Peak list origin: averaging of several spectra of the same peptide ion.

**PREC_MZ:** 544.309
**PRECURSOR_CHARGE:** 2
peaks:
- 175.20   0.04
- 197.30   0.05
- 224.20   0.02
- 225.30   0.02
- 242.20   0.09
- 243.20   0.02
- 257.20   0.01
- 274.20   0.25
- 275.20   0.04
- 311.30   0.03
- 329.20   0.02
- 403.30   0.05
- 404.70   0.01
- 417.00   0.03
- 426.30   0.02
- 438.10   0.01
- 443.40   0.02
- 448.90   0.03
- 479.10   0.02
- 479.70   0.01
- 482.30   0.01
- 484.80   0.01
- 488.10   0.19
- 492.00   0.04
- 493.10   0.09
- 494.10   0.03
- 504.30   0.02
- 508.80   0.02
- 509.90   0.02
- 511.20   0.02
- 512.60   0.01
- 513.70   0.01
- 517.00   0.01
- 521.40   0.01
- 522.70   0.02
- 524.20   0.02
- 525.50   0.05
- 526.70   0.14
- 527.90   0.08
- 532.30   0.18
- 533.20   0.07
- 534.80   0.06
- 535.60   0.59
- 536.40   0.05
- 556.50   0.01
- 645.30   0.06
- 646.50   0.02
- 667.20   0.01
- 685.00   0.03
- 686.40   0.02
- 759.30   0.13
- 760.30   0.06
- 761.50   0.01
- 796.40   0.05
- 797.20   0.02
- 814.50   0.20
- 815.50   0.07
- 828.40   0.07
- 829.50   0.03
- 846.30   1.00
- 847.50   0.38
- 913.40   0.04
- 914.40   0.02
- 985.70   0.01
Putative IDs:
#1 LKSNIEEVR 0.99
Bonds covered: 8 of 8
Source protein: Glutamine--fructose-6-phosphate aminotransferase [isomerizing] (glmS, P17169)
Residues: 530-538
Protein's organism: Escherichia coli
Peak annotations: 175.20: y1, 274.20: y2, 403.30: y3, 532.30: y4, 645.30: y5, 759.30: y6, 846.30: y7, 488.10: y8 2+, 242.20: b2, 329.20: b3, 814.50: b7, 913.40: b8, 828.40: y7-H2O, 225.30: b2-NH3, 311.30: b3-H2O, 426.30: b4-NH3, 796.40: b7-H2O, 535.60: prec-H2O 2+, 533.20: y4 isotope, 760.30: y6 isotope, 815.50: b7 isotope, 914.40: b8 isotope

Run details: The sample was obtained from Escherichia coli. How were the ions fragmented? By CID. MS2 resolution: low (0.5 m/z tolerance).